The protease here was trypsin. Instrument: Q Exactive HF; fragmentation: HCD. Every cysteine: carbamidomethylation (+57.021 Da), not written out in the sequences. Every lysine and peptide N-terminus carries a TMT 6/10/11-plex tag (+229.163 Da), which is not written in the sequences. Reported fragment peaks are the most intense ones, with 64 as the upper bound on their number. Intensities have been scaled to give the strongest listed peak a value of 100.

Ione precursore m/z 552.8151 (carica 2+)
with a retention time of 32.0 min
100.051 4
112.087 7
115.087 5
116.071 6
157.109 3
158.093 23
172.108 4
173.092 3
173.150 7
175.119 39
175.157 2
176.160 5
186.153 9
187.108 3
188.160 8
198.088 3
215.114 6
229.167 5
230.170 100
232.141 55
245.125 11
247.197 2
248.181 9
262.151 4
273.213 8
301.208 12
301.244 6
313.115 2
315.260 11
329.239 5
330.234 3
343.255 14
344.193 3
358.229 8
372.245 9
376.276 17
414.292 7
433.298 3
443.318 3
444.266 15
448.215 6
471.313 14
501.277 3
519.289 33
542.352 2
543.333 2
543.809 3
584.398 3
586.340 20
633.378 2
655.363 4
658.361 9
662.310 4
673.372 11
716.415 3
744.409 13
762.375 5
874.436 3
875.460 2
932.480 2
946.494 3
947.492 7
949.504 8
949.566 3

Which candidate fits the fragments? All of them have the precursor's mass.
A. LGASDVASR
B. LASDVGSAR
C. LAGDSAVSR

C, peptide LAGDSAVSR. Matched b and y fragment ions: 6 for A, 4 for B and 10 for C.

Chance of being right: 99%
Ions assigned: 112.09 R-17 immonium, 157.11 y1-18, 158.09 y1-17, 175.12 y1, 230.17 cleaved tag, 245.13 y2-17, 262.15 y2, 315.26 a1, 343.26 b1, 344.19 y3-17, 414.29 b2, 443.32 a3, 471.31 b3, 501.28 y5-18, 519.29 y5, 543.81 prec-18^2+, 586.34 b4, 655.36 b5-18, 673.37 b5, 716.42 a6, 744.41 b6, 762.38 y8
Looks chimeric with: VDVDTDGR, 2+, precursor 553.29. Ions: 232.14 y2, 444.27 b2, 448.22 y4, 543.33 b3, 658.36 b4, 662.31 y6, 874.44 b6